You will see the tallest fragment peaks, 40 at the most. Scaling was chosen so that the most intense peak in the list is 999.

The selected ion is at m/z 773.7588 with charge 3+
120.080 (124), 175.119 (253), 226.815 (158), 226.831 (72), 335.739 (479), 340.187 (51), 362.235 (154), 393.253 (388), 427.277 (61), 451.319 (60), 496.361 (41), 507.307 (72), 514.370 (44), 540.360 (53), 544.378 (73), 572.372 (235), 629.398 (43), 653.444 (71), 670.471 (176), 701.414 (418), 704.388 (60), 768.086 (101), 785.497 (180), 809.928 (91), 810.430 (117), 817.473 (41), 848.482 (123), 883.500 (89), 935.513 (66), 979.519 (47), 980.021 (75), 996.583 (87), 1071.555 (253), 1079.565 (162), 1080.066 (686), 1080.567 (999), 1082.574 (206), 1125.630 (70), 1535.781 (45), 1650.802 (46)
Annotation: y5²⁺ = 335.74 | b4 = 701.41 | y6²⁺ = 393.25 | y1 = 175.12 | b3 = 572.37 | y6 = 785.50 | y5 = 670.47 | b1 = 362.24 | F immonium = 120.08 | b5 = 848.48 | y13²⁺ iso1 = 810.43 | precursor-NH3³⁺ = 768.09 | y13²⁺ = 809.93 | y7-NH3 = 883.50 | y8-NH3 = 996.58 | y16²⁺ iso1 = 980.02 | a3 = 544.38 | y8²⁺ = 507.31 | y5-NH3 = 653.44 | y9-NH3 = 1125.63 | b6 = 935.51 | y3-NH3 = 427.28 | y4-NH3 = 540.36 | internal-PIE = 340.19 | y16²⁺ = 979.52 | internal-LIIR = 496.36
Suggested sequence: (+304.21)-GPIEFSNQELDDLIIRR (confidence 99%)
Modifications: a TMTpro tag on the N-terminus
Chemical formula: C96[13C]7H168N26[15N]2O32
Calculated mass: 2318.2555 Da
Explained intensity: 56%
Backbone bonds with an ion: 9 of 16
Residues the ladder does not order: P2-I3, N7-E9, L10-D11, L13-R16

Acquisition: Protease: trypsin. MS/MS acquired on Orbitrap Fusion Lumos.